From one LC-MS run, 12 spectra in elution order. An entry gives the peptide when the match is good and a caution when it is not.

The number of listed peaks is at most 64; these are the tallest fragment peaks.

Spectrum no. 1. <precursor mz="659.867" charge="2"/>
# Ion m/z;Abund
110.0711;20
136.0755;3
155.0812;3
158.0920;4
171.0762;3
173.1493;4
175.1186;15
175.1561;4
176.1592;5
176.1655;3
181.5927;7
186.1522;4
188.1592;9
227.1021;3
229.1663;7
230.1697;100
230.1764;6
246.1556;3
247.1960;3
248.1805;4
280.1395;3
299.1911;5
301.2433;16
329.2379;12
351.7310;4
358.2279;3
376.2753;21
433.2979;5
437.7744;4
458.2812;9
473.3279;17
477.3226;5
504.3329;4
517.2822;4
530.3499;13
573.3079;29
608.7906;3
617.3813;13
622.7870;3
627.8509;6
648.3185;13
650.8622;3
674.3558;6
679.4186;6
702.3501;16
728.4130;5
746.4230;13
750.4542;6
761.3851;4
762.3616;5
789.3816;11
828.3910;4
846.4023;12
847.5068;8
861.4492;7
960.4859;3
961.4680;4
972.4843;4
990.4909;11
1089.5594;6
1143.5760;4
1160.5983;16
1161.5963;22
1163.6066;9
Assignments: y1 376.2753, y2 473.3279, y3 530.3499, y4 617.3813, y5 746.4230, y6 861.4492, y7 990.4909, b1 329.2379, b2 458.2812, b3 573.3079, b4 702.3501, b5 789.3816, b6 846.4023, y5-H2O 728.4130, y7-H2O 972.4843, b6-H2O 828.3910, a1 301.2433, a4 674.3558, a5 761.3851, precursor-H2O++ 650.8622, cleaved tag 230.1697
Ranked matches:
1. (tmt)-VEN(deam)ESGPK(tmt) 99%

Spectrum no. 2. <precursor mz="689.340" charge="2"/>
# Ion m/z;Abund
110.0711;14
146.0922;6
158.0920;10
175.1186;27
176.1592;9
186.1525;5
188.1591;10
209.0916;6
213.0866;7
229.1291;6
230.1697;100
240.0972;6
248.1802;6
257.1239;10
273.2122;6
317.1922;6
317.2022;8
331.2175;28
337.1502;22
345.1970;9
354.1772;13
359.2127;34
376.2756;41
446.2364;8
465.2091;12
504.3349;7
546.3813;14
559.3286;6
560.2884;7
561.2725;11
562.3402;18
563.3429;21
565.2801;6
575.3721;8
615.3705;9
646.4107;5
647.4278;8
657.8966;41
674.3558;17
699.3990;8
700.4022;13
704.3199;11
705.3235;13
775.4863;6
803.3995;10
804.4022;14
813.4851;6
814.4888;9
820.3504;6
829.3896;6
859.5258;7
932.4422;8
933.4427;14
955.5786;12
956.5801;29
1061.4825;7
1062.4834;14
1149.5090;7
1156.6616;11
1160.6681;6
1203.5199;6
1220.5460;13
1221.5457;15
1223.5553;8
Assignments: y1 175.1186, y3 317.1922, y4 446.2364, y6 704.3199, b1 317.2022, b3 559.3286, b4 674.3558, b5 803.3995, b6 932.4422, b7 1061.4825, y1-NH3 158.0920, y2-NH3 229.1291, cleaved tag 230.1697
Ranked matches:
1. (tmt)-SLEDEEEAAR 90%

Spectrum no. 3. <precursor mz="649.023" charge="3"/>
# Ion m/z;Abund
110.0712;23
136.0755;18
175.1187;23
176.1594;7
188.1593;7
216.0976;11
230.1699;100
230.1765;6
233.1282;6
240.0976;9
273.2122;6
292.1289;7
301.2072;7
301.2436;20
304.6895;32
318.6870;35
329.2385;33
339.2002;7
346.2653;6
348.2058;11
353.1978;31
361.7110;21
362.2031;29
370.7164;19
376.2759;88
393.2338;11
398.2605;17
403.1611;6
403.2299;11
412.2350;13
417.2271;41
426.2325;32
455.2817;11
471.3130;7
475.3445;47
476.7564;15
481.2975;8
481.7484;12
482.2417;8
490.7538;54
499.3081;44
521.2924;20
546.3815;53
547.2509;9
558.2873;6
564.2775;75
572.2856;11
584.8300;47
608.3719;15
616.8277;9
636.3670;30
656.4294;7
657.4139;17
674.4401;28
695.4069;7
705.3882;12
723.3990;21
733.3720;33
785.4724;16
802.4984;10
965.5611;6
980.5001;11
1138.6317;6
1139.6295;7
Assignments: y1 376.2759, y2 475.3445, y3 546.3815, y4 674.4401, y5 802.4984, y6 965.5611, b1 329.2385, b2 398.2605, b3 499.3081, b4 636.3670, b4++ 318.6870, b5 723.3990, b5++ 362.2031, b6++ 426.2325, b7 980.5001, b7++ 490.7538, b8++ 572.2856, y4-H2O 656.4294, y4-NH3 657.4139, y5-NH3 785.4724, b3-H2O 481.2975, b5-H2O 705.3882, b5-H2O++ 353.1978, b6-H2O++ 417.2271, b7-H2O++ 481.7484, b7-NH3++ 482.2417, a1 301.2436, a3 471.3130, a4 608.3719, a5 695.4069, int. SQ 216.0976, int. YQ 292.1289, imm H 110.0712, imm Y 136.0755, cleaved tag 230.1699
Ranked matches:
1. (tmt)-VS(-h2o)THSQEYQQAVK(tmt) 85%
2. (tmt)-VST(-h2o)HSQEYQQAVK(tmt) 5%
Localization is not certain.

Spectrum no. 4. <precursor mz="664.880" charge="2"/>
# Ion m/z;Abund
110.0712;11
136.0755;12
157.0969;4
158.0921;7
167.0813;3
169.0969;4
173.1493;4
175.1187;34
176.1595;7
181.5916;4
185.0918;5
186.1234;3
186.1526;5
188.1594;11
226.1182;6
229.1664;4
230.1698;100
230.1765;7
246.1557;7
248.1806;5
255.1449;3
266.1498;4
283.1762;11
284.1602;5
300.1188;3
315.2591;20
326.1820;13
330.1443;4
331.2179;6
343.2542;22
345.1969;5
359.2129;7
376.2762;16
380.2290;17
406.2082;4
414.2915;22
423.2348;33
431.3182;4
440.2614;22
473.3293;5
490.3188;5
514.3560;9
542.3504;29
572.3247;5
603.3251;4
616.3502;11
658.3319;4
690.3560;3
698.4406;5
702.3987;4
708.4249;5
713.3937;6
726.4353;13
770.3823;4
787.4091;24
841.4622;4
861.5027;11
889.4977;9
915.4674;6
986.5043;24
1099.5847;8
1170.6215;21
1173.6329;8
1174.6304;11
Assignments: y1 175.1187, y2 246.1557, y4 440.2614, y5 603.3251, y6 690.3560, y7 787.4091, y8 915.4674, y9 986.5043, b1 343.2542, b2 414.2915, b3 542.3504, b5 726.4353, b6 889.4977, y1-NH3 158.0921, y3-NH3 326.1820, y4-NH3 423.2348, y7-NH3 770.3823, b5-H2O 708.4249, a1 315.2591, a3 514.3560, a5 698.4406, a6 861.5027, int. PS-CO 157.0969, int. PS-H2O 167.0813, int. PA 169.0969, int. PS 185.0918, int. QP 226.1182, int. PPA 266.1498, imm Y 136.0755, cleaved tag 230.1698
Ranked matches:
1. (tmt)-IAQPSYPPAR 99%

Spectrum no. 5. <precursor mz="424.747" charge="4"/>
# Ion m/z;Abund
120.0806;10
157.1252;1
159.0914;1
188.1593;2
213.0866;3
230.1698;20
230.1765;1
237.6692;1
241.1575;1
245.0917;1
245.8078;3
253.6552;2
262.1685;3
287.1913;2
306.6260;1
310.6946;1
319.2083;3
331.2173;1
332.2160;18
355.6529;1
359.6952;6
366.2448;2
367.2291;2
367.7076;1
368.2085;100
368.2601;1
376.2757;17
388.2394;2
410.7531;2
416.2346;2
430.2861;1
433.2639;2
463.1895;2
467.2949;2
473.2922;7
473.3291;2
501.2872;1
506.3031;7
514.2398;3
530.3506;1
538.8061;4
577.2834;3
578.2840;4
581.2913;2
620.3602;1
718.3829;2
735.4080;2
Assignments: b1 367.2291, b2++ 262.1685, b3++ 310.6946, b4 735.4080, b4++ 368.2085, b4+++ 245.8078, b2-NH3 506.3031, b2-NH3++ 253.6552, b4-NH3 718.3829, b4-NH3++ 359.6952, b5-NH3++ 416.2346, int. PD 213.0866, imm F 120.0806, cleaved tag 230.1698
Ranked matches:
1. (tmt)-HRPDLINFNALR selected as M+1 90%

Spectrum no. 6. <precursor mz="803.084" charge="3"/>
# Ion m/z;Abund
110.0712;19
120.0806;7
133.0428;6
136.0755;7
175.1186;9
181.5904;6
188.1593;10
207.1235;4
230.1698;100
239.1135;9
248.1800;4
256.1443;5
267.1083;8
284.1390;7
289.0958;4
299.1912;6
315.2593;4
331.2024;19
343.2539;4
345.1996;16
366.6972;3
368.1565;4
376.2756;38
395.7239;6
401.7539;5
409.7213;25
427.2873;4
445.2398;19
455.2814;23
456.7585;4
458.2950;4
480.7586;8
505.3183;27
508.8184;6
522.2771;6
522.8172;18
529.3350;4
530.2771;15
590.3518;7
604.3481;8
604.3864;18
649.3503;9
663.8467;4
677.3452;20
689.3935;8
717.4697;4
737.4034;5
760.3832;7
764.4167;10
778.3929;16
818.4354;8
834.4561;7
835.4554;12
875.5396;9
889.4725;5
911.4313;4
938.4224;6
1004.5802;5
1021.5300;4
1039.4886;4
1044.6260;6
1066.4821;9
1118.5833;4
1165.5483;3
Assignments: y1 376.2756, y2 505.3183, y3 604.3864, y4 717.4697, y6 875.5396, y7 1004.5802, b1 299.1912, b4 530.2771, b5 677.3452, b6 778.3929, b7 938.4224, b8 1066.4821, b9 1165.5483, b6-H2O 760.3832, a5 649.3503, int. THE 368.1565, imm H 110.0712, imm F 120.0806, imm C(cam) 133.0428, cleaved tag 230.1698
Ranked matches:
1. (tmt)-S(-h2o)SSGFTC(cam)QVTHEGTIVEK(tmt) 60%
2. (tmt)-SS(-h2o)SGFTC(cam)QVTHEGTIVEK(tmt) 15%
3. (tmt)-SSS(-h2o)GFTC(cam)QVTHEGTIVEK(tmt) 15%
Localization is not certain.

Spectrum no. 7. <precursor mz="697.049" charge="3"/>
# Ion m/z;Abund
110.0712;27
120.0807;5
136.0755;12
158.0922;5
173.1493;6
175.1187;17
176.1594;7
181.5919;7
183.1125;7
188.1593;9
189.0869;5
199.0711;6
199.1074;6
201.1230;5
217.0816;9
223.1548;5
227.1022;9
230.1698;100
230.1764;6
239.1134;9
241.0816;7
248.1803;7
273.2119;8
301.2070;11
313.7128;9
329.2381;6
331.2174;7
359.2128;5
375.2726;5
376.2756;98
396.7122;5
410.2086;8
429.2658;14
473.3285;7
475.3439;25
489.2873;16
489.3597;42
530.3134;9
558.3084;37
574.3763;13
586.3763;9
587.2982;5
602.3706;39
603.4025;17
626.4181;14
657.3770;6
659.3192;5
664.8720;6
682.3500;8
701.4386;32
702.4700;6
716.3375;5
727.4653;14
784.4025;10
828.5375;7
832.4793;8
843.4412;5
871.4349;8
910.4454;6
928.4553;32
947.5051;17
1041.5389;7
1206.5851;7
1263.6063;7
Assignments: y1 376.2756, y2 475.3439, y3 603.4025, y4 702.4700, b1 301.2070, b2 429.2658, b3 558.3084, b5 784.4025, b6 871.4349, b7 928.4553, b8 1041.5389, y3-NH3 586.3763, b7-H2O 910.4454, a1 273.2119, a3 530.3134, a6 843.4412, cleaved tag 230.1698
Ranked matches:
1. (tmt)-AQEPESGLSEEVQVK(tmt) selected as M+1 99%

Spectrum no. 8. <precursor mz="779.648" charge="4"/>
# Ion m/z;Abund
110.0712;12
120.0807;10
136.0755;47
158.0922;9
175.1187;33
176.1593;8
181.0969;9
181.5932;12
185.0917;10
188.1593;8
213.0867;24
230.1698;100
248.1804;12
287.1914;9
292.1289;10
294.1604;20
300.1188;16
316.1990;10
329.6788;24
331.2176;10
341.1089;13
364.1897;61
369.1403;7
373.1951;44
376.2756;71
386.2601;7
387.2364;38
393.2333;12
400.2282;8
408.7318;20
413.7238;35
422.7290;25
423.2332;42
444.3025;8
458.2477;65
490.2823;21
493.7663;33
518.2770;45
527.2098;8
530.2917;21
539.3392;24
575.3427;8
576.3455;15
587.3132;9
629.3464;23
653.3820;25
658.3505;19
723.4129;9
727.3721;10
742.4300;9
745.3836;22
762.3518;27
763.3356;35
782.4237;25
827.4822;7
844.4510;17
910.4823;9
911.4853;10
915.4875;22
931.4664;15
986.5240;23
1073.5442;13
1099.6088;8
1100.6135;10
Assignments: y1 376.2756, y2 539.3392, y3 653.3820, y4 782.4237, y5 910.4823, y6 1073.5442, b1 393.2333, b2 530.2917, b3 587.3132, b3++ 294.1604, b4 658.3505, b4++ 329.6788, b5 745.3836, b5++ 373.1951, b6 844.4510, b6++ 422.7290, b7 915.4875, b7++ 458.2477, b8 986.5240, b8++ 493.7663, b9 1099.6088, b11++ 629.3464, b5-H2O 727.3721, b5-H2O++ 364.1897, b6-H2O++ 413.7238, int. PD-CO 185.0917, int. PD 213.0867, int. YQ 292.1289, int. PDS 300.1188, imm H 110.0712, imm Y 136.0755, cleaved tag 230.1698, y5 isotope 911.4853, b9 isotope 1100.6135
Ranked matches:
1. (tmt)-YHGASVAALGTQPDSSSAIYQENYK(tmt) 99%

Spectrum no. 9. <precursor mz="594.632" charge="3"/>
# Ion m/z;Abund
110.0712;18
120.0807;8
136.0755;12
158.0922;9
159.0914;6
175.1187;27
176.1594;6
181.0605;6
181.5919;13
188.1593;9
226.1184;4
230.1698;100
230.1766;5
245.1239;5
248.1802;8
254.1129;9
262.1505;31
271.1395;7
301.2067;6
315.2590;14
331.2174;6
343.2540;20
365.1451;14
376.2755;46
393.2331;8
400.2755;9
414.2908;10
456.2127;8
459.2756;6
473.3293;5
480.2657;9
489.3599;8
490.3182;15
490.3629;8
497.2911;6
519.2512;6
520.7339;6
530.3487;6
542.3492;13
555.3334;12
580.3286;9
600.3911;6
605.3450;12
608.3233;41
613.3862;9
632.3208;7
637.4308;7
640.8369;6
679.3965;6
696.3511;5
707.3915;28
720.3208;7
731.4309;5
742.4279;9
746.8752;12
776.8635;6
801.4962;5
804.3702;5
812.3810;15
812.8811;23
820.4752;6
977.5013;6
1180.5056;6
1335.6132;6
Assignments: y1 175.1187, y2 262.1505, y4 519.2512, y7++ 456.2127, y8++ 520.7339, y12++ 720.3208, b1 343.2540, b2 414.2908, b3 542.3492, b4 613.3862, b5 742.4279, y1-NH3 158.0922, y2-NH3 245.1239, a1 315.2590, int. AQA 271.1395, cleaved tag 230.1698
Ranked matches:
1. (tmt)-LAQAEEQLEQESR with a sodium ion in place of a proton (+21.982 Da) (unlocalised) 90%

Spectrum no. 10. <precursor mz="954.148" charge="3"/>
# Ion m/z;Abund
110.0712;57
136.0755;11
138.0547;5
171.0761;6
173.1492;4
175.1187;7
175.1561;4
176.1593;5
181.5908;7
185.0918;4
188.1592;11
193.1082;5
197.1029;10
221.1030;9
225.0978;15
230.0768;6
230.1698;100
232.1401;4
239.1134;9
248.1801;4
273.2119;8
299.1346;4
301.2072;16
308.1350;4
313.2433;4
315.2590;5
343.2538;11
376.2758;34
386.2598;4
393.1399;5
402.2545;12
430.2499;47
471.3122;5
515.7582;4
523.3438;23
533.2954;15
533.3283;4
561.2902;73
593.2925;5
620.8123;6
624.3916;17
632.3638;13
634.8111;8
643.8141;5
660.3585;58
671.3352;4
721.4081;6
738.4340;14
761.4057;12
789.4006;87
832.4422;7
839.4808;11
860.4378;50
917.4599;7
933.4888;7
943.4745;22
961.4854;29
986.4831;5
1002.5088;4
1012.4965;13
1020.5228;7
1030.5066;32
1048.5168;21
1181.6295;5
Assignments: y1 376.2758, y2 523.3438, y3 624.3916, y4 738.4340, y5 839.4808, y9 1181.6295, b1 301.2072, b2 430.2499, b3 561.2902, b4 660.3585, b5 789.4006, b6 860.4378, b7 961.4854, b8 1048.5168, b9++ 593.2925, b10++ 643.8141, y4-NH3 721.4081, b7-H2O 943.4745, b8-H2O 1030.5066, b10-H2O++ 634.8111, a1 273.2119, a2 402.2545, a3 533.2954, a4 632.3638, a5 761.4057, a6 832.4422, a7 933.4888, a8 1020.5228, int. SH-CO 197.1029, int. HT-H2O 221.1030, int. SH 225.0978, int. GGD 230.0768, int. HT 239.1134, int. YGGD 393.1399, imm H 110.0712, imm Y 136.0755, cleaved tag 230.1698
Ranked matches:
1. (tmt)-AEMVEATSHTTQYGGDLTNTFK(tmt) selected as M+1 99%

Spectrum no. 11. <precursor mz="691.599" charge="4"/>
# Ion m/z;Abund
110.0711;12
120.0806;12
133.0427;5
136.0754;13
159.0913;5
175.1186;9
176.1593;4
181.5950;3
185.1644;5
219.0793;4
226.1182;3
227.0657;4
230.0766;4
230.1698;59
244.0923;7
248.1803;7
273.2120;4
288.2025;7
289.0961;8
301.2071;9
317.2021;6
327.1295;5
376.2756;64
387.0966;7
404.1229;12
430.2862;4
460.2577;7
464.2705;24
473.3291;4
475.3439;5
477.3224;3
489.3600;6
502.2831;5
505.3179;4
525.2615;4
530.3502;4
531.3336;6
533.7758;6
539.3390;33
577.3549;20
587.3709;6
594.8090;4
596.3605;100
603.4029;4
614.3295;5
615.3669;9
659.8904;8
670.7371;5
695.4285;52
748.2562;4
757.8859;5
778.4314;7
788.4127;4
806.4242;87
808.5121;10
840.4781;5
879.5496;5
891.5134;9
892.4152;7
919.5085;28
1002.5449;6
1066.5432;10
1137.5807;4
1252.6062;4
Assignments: y1 376.2756, y2 539.3390, y3 596.3605, y4 695.4285, y5 808.5121, y6 879.5496, b1 301.2071, b2 464.2705, b3 577.3549, b5 806.4242, b6 919.5085, b7 1066.5432, b8 1137.5807, b9 1252.6062, b5-H2O 788.4127, b7-CH4SO 1002.5449, a1 273.2120, a5 778.4314, a6 891.5134, int. M(ox)A 219.0793, int. DN 230.0766, int. QD 244.0923, int. C(cam)Q 289.0961, int. C(cam)QD 404.1229, imm C(cam) 133.0427, imm Y 136.0754, cleaved tag 230.1698
Ranked matches:
1. (tmt)-AYIDNLM(ox)ADGTC(cam)QDAAIVGYK(tmt) 99%

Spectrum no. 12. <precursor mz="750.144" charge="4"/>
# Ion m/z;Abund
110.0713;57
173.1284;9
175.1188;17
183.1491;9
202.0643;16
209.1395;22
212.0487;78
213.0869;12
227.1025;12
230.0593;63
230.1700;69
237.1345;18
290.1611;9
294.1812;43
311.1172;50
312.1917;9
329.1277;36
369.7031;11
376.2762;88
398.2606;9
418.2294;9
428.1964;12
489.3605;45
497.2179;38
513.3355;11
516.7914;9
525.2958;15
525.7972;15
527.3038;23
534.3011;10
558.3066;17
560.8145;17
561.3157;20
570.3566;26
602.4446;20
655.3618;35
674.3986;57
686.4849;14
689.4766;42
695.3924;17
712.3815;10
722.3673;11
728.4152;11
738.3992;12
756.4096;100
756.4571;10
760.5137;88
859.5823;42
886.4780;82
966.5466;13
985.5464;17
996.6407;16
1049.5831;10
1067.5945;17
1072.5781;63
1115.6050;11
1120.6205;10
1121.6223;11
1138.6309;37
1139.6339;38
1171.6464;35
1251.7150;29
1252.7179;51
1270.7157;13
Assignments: y1 376.2762, y2 513.3355, y3 570.3566, y5 756.4571, y8 1115.6050, y8++ 558.3066, imm H 110.0713, cleaved tag 230.1700
Ranked matches:
1. FGVLTGPEGQAPEAGLTVSAPDFSVGHK(tmt) 60%

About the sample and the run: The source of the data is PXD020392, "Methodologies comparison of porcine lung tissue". This one is from Sus scrofa domesticus. Sample conditions: material: lung tissue; tmt mix: control and hydrogen sulfide inhalation lung samples; fraction: fraction 4. Proteins were proteolysed with trypsin. Instrument: Orbitrap Fusion Lumos; fragmentation: HCD.